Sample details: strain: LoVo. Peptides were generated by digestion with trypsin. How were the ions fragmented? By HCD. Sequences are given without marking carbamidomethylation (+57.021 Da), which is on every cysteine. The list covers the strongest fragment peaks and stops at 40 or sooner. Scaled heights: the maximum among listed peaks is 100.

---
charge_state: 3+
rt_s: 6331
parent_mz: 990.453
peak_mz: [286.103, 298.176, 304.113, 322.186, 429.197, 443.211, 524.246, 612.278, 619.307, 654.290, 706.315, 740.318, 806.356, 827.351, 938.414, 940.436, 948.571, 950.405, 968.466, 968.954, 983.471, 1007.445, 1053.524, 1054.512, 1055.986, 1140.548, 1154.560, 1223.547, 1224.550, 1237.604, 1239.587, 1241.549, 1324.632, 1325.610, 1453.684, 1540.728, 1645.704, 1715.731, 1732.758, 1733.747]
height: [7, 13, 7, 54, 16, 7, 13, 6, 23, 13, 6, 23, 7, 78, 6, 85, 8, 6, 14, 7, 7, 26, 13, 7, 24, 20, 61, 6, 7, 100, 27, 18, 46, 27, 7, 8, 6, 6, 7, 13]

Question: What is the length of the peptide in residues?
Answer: Residue count: 26.

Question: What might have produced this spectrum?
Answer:
* [Carbamyl]-YKTYHGDVFSTSSESPSIISSESDFR, 0.99

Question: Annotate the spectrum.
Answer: 322.186 (y2); 524.246 (y4); 740.318 (y6); 827.351 (y7); 940.436 (y8); 1053.524 (y9); 1140.548 (y10); 1237.604 (y11); 619.307 (y11(2+)); 1324.632 (y12); 1453.684 (y13); 1540.728 (y14); 1007.445 (b8); 1241.549 (b10); 1645.704 (b14); 1732.758 (b15); 1223.547 (b22(2+)); 1224.550 (b10-NH3); 612.278 (b10-H2O(2+)); 706.315 (b12-H2O(2+)); 1715.731 (b15-NH3); 950.405 (b17-NH3(2+)); 286.103 (SSE-H2O internal); 298.176 (PSI internal); 304.113 (SSE internal); 1733.747 (b15 iso1)

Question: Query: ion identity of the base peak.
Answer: The signal at m/z 1237.604 corresponds to y11, namely the last 11 residues (PSIISSESDFR), charge 1+.

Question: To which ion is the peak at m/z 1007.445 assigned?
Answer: For m/z 1007.445, the assignment is b8: the first 8 residues (YKTYHGDV), charge 1+.

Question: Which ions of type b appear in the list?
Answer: b8, b10, b14, b15 and b22.

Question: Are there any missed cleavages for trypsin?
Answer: The sequence shows 1: after K2.